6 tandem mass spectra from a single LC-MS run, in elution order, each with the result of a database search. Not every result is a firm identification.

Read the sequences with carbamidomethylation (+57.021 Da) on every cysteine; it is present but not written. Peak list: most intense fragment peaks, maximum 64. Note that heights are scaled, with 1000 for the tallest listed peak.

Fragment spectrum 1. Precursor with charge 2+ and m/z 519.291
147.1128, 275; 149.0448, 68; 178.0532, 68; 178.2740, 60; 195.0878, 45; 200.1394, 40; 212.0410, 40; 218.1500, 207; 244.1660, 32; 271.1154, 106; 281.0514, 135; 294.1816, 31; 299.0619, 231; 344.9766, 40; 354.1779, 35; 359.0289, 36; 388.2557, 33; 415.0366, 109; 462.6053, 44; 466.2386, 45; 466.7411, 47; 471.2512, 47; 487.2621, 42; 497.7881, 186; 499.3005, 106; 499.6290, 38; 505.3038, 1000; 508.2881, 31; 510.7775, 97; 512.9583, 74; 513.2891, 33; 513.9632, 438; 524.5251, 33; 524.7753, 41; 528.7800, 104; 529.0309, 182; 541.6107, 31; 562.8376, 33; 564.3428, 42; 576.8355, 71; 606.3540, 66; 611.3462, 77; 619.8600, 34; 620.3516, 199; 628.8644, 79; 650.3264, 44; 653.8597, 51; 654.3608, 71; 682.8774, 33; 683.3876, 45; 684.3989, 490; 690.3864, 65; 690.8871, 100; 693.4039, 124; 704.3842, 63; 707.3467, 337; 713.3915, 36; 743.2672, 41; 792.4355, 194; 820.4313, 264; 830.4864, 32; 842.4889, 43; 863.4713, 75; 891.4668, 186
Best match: unknown

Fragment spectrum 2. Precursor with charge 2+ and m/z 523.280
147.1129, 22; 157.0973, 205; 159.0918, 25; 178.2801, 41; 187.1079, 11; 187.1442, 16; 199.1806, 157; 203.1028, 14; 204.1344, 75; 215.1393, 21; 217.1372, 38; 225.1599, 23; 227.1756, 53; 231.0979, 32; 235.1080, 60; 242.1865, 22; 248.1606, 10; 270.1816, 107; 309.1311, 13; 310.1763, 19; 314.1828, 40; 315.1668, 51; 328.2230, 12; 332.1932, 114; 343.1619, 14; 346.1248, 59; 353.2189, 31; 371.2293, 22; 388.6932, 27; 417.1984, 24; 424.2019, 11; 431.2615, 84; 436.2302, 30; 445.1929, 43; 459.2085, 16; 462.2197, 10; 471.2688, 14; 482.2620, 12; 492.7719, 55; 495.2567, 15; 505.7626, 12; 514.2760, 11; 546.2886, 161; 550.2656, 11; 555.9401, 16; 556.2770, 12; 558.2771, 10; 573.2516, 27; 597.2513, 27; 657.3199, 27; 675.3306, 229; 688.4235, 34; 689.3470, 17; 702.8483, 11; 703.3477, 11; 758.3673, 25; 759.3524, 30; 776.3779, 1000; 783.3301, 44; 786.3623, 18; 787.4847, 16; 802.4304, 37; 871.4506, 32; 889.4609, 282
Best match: (carb)-LITEDVQGK
Chance of being right: 0.85
Other possibilities: other, 0.15
Modified residues: carbamylation on the N-terminus; Intensity explained: 76%; Backbone bonds with an ion: 8 of 8; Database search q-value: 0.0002; Stretches of unproven order: none
Annotation:
147.1129, 22 = y1; 157.0973, 205 = b1; 159.0918, 25 = none; 178.2801, 41 = none; 187.1079, 11 = y2-NH3; 187.1442, 16 = IT-CO internal; 199.1806, 157 = none; 203.1028, 14 = TE-CO internal; 204.1344, 75 = y2; 215.1393, 21 = IT internal; 217.1372, 38 = none; 225.1599, 23 = none; 227.1756, 53 = none; 231.0979, 32 = TE internal; 235.1080, 60 = none; 242.1865, 22 = a2; 248.1606, 10 = none; 270.1816, 107 = b2; 309.1311, 13 = none; 310.1763, 19 = none; 314.1828, 40 = y3-H2O; 315.1668, 51 = y3-NH3; 328.2230, 12 = none; 332.1932, 114 = y3; 343.1619, 14 = DVQ internal; 346.1248, 59 = TED internal; 353.2189, 31 = b3-H2O; 371.2293, 22 = b3; 388.6932, 27 = y7++; 417.1984, 24 = none; 424.2019, 11 = none; 431.2615, 84 = y4; 436.2302, 30 = y8-H2O++; 445.1929, 43 = TEDV internal; 459.2085, 16 = ITED internal; 462.2197, 10 = none; 471.2688, 14 = none; 482.2620, 12 = b4-H2O; 492.7719, 55 = none; 495.2567, 15 = none; 505.7626, 12 = none; 514.2760, 11 = precursor-H2O++; 546.2886, 161 = y5; 550.2656, 11 = none; 555.9401, 16 = none; 556.2770, 12 = none; 558.2771, 10 = none; 573.2516, 27 = none; 597.2513, 27 = none; 657.3199, 27 = y6-H2O; 675.3306, 229 = y6; 688.4235, 34 = none; 689.3470, 17 = none; 702.8483, 11 = none; 703.3477, 11 = none; 758.3673, 25 = y7-H2O; 759.3524, 30 = y7-NH3; 776.3779, 1000 = y7; 783.3301, 44 = none; 786.3623, 18 = none; 787.4847, 16 = none; 802.4304, 37 = none; 871.4506, 32 = y8-H2O; 889.4609, 282 = y8

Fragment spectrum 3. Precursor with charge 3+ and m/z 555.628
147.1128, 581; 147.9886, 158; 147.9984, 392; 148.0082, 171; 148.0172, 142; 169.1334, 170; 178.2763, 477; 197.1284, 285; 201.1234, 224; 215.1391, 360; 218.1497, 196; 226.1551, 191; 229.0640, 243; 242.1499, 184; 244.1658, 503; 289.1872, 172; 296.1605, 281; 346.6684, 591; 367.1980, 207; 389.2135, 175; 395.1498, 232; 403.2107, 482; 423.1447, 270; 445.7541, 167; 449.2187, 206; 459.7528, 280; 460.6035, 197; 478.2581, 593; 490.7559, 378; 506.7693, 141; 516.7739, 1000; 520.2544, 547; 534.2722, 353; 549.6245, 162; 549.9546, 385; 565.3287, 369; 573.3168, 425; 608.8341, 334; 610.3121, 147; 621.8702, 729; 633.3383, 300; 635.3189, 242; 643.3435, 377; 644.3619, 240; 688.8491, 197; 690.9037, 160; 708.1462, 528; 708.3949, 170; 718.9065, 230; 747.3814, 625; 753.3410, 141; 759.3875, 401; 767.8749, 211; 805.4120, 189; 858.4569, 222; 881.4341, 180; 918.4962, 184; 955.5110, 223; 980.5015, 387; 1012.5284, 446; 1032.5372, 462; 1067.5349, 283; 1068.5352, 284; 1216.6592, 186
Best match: MN(-nh3)GHLRLLNIACAAK
Chance of being right: 0.75
Other possibilities: other, 0.25
Annotation:
147.1128, 581 = y1; 147.9886, 158 = none; 147.9984, 392 = none; 148.0082, 171 = none; 148.0172, 142 = none; 169.1334, 170 = none; 178.2763, 477 = none; 197.1284, 285 = none; 201.1234, 224 = y2-NH3; 215.1391, 360 = none; 218.1497, 196 = y2; 226.1551, 191 = none; 229.0640, 243 = b2; 242.1499, 184 = none; 244.1658, 503 = none; 289.1872, 172 = y3; 296.1605, 281 = none; 346.6684, 591 = b6++; 367.1980, 207 = none; 389.2135, 175 = none; 395.1498, 232 = a4; 403.2107, 482 = b7++; 423.1447, 270 = b4; 445.7541, 167 = none; 449.2187, 206 = y4; 459.7528, 280 = b8++; 460.6035, 197 = y12+++; 478.2581, 593 = none; 490.7559, 378 = none; 506.7693, 141 = none; 516.7739, 1000 = b9++; 520.2544, 547 = y5; 534.2722, 353 = none; 549.6245, 162 = precursor-H2O+++; 549.9546, 385 = precursor-NH3+++; 565.3287, 369 = y10++; 573.3168, 425 = b10++; 608.8341, 334 = b11++; 610.3121, 147 = none; 621.8702, 729 = y11++; 633.3383, 300 = y6; 635.3189, 242 = none; 643.3435, 377 = none; 644.3619, 240 = none; 688.8491, 197 = b12++; 690.9037, 160 = none; 708.1462, 528 = none; 708.3949, 170 = none; 718.9065, 230 = y13++; 747.3814, 625 = y7; 753.3410, 141 = none; 759.3875, 401 = none; 767.8749, 211 = none; 805.4120, 189 = b7; 858.4569, 222 = none; 881.4341, 180 = none; 918.4962, 184 = b8; 955.5110, 223 = none; 980.5015, 387 = none; 1012.5284, 446 = none; 1032.5372, 462 = b9; 1067.5349, 283 = none; 1068.5352, 284 = none; 1216.6592, 186 = b11

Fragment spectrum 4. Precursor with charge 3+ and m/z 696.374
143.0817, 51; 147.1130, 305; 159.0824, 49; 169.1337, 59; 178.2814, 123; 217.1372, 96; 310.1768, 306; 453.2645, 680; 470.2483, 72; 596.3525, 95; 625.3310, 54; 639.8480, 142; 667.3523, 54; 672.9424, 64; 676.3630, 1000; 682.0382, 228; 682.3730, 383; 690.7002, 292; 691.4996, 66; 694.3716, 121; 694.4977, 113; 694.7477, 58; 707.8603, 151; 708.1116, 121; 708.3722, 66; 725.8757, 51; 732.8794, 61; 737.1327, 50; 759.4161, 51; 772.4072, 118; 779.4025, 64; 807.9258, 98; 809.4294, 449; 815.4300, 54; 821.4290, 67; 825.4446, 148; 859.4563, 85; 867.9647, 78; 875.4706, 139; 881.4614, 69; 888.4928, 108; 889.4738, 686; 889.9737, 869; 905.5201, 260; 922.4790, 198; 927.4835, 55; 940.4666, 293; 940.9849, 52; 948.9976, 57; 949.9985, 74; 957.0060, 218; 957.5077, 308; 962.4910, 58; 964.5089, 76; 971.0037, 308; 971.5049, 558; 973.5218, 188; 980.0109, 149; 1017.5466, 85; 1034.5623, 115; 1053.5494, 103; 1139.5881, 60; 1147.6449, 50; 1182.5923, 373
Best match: (carb)-VNGRPLEMIEPRTLQYK
Chance of being right: 0.70
Other possibilities: other, 0.30
Annotation:
143.0817, 51 = b1; 147.1130, 305 = y1; 159.0824, 49 = none; 169.1337, 59 = none; 178.2814, 123 = none; 217.1372, 96 = none; 310.1768, 306 = y2; 453.2645, 680 = y7++; 470.2483, 72 = b4; 596.3525, 95 = PRTLQ internal; 625.3310, 54 = none; 639.8480, 142 = y10++; 667.3523, 54 = none; 672.9424, 64 = none; 676.3630, 1000 = none; 682.0382, 228 = none; 682.3730, 383 = none; 690.7002, 292 = precursor-NH3+++; 691.4996, 66 = none; 694.3716, 121 = none; 694.4977, 113 = none; 694.7477, 58 = none; 707.8603, 151 = none; 708.1116, 121 = none; 708.3722, 66 = none; 725.8757, 51 = none; 732.8794, 61 = none; 737.1327, 50 = none; 759.4161, 51 = PRTLQY internal; 772.4072, 118 = none; 779.4025, 64 = none; 807.9258, 98 = none; 809.4294, 449 = b7; 815.4300, 54 = none; 821.4290, 67 = none; 825.4446, 148 = b14++; 859.4563, 85 = none; 867.9647, 78 = none; 875.4706, 139 = none; 881.4614, 69 = none; 888.4928, 108 = y7-NH3; 889.4738, 686 = b15++; 889.9737, 869 = b15++ isotope; 905.5201, 260 = y7; 922.4790, 198 = none; 927.4835, 55 = none; 940.4666, 293 = b8; 940.9849, 52 = none; 948.9976, 57 = none; 949.9985, 74 = none; 957.0060, 218 = none; 957.5077, 308 = none; 962.4910, 58 = b16-NH3++; 964.5089, 76 = y16-NH3++; 971.0037, 308 = b16++; 971.5049, 558 = b16++ isotope; 973.5218, 188 = none; 980.0109, 149 = none; 1017.5466, 85 = y8-NH3; 1034.5623, 115 = y8; 1053.5494, 103 = b9; 1139.5881, 60 = none; 1147.6449, 50 = y9; 1182.5923, 373 = b10

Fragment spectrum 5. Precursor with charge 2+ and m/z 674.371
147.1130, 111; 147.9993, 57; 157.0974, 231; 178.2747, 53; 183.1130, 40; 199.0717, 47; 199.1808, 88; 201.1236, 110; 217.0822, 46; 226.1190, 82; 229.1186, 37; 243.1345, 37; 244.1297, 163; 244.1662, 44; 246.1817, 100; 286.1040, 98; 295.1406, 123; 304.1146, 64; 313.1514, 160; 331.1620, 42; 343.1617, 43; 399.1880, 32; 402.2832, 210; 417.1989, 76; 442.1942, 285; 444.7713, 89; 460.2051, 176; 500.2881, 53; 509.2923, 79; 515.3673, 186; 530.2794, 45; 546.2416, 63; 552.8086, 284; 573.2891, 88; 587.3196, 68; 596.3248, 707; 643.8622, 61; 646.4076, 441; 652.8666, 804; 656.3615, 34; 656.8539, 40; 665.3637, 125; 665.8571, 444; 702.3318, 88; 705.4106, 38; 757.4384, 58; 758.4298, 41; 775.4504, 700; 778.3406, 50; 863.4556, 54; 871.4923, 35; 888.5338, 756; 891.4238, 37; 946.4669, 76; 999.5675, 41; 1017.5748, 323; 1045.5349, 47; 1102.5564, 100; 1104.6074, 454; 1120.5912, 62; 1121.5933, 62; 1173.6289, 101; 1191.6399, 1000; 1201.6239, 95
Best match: (carb)-ISSELEMLRVK
Chance of being right: 0.85
Other possibilities: other, 0.15
Modified residues: carbamylation on the N-terminus; Intensity explained: 80%; Backbone bonds with an ion: 10 of 10; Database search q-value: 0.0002; Stretches of unproven order: none
Annotation:
147.1130, 111 = y1; 147.9993, 57 = none; 157.0974, 231 = b1; 178.2747, 53 = none; 183.1130, 40 = none; 199.0717, 47 = SE-H2O internal; 199.1808, 88 = none; 201.1236, 110 = none; 217.0822, 46 = SE internal; 226.1190, 82 = b2-H2O; 229.1186, 37 = none; 243.1345, 37 = EL internal; 244.1297, 163 = b2; 244.1662, 44 = none; 246.1817, 100 = y2; 286.1040, 98 = SSE-H2O internal; 295.1406, 123 = none; 304.1146, 64 = SSE internal; 313.1514, 160 = b3-H2O; 331.1620, 42 = b3; 343.1617, 43 = none; 399.1880, 32 = none; 402.2832, 210 = y3; 417.1989, 76 = SSEL internal; 442.1942, 285 = b4-H2O; 444.7713, 89 = y7++; 460.2051, 176 = b4; 500.2881, 53 = y8-H2O++; 509.2923, 79 = y8++; 515.3673, 186 = y4; 530.2794, 45 = EMLR internal; 546.2416, 63 = none; 552.8086, 284 = y9++; 573.2891, 88 = b5; 587.3196, 68 = y10-H2O++; 596.3248, 707 = y10++; 643.8622, 61 = none; 646.4076, 441 = y5; 652.8666, 804 = none; 656.3615, 34 = none; 656.8539, 40 = none; 665.3637, 125 = precursor-H2O++; 665.8571, 444 = precursor-NH3++; 702.3318, 88 = b6; 705.4106, 38 = none; 757.4384, 58 = y6-H2O; 758.4298, 41 = y6-NH3; 775.4504, 700 = y6; 778.3406, 50 = none; 863.4556, 54 = none; 871.4923, 35 = none; 888.5338, 756 = y7; 891.4238, 37 = none; 946.4669, 76 = none; 999.5675, 41 = y8-H2O; 1017.5748, 323 = y8; 1045.5349, 47 = none; 1102.5564, 100 = b9; 1104.6074, 454 = y9; 1120.5912, 62 = none; 1121.5933, 62 = none; 1173.6289, 101 = y10-H2O; 1191.6399, 1000 = y10; 1201.6239, 95 = b10

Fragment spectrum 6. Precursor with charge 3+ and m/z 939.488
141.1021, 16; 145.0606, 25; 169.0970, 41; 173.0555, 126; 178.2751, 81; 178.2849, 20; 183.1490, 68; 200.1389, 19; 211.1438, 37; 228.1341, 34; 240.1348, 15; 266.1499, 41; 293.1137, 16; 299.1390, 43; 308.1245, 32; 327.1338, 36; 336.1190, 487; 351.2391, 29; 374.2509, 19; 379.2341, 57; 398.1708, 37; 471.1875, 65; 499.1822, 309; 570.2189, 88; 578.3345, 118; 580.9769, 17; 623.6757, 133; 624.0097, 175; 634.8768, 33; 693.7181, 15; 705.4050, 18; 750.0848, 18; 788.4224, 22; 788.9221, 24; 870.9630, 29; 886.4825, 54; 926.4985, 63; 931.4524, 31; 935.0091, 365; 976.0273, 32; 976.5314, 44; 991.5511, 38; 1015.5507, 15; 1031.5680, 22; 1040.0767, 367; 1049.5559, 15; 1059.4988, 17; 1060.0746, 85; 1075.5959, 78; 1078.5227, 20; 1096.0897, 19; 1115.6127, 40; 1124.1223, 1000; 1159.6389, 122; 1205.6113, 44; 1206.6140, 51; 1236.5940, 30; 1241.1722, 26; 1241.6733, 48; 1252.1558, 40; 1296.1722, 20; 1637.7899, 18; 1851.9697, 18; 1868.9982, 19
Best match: (carb)-EYYAPAPLPPGVSGFLPWRTAERAK
Chance of being right: 0.40
Other possibilities: other, 0.60
Annotation:
141.1021, 16 = AP-CO internal; 145.0606, 25 = a1; 169.0970, 41 = AP internal; 173.0555, 126 = b1; 178.2751, 81 = none; 178.2849, 20 = none; 183.1490, 68 = PL-CO internal; 200.1389, 19 = y2-H2O; 211.1438, 37 = PL internal; 228.1341, 34 = none; 240.1348, 15 = APA internal; 266.1499, 41 = PAP internal; 293.1137, 16 = none; 299.1390, 43 = YY-CO internal; 308.1245, 32 = a2; 327.1338, 36 = YY internal; 336.1190, 487 = b2; 351.2391, 29 = none; 374.2509, 19 = y3; 379.2341, 57 = PAPL internal; 398.1708, 37 = YYA internal; 471.1875, 65 = a3; 499.1822, 309 = b3; 570.2189, 88 = b4; 578.3345, 118 = none; 580.9769, 17 = none; 623.6757, 133 = none; 624.0097, 175 = none; 634.8768, 33 = none; 693.7181, 15 = none; 705.4050, 18 = none; 750.0848, 18 = none; 788.4224, 22 = none; 788.9221, 24 = none; 870.9630, 29 = none; 886.4825, 54 = y16++; 926.4985, 63 = y17-NH3++; 931.4524, 31 = none; 935.0091, 365 = y17++; 976.0273, 32 = none; 976.5314, 44 = none; 991.5511, 38 = y18++; 1015.5507, 15 = none; 1031.5680, 22 = y19-NH3++; 1040.0767, 367 = y19++; 1049.5559, 15 = none; 1059.4988, 17 = none; 1060.0746, 85 = none; 1075.5959, 78 = y20++; 1078.5227, 20 = none; 1096.0897, 19 = none; 1115.6127, 40 = y21-NH3++; 1124.1223, 1000 = y21++; 1159.6389, 122 = y22++; 1205.6113, 44 = none; 1206.6140, 51 = none; 1236.5940, 30 = none; 1241.1722, 26 = y23++; 1241.6733, 48 = y23++ isotope; 1252.1558, 40 = none; 1296.1722, 20 = none; 1637.7899, 18 = none; 1851.9697, 18 = y17-NH3; 1868.9982, 19 = y17

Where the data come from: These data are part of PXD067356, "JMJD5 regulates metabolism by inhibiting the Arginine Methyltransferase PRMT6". Species listed for the study: Homo sapiens and Mus musculus. Sample details: genotype: JMJD5 wild type. Peptides were produced with trypsin as the protease. The mass spectrometer used was Orbitrap Fusion Lumos, with HCD as the fragmentation method.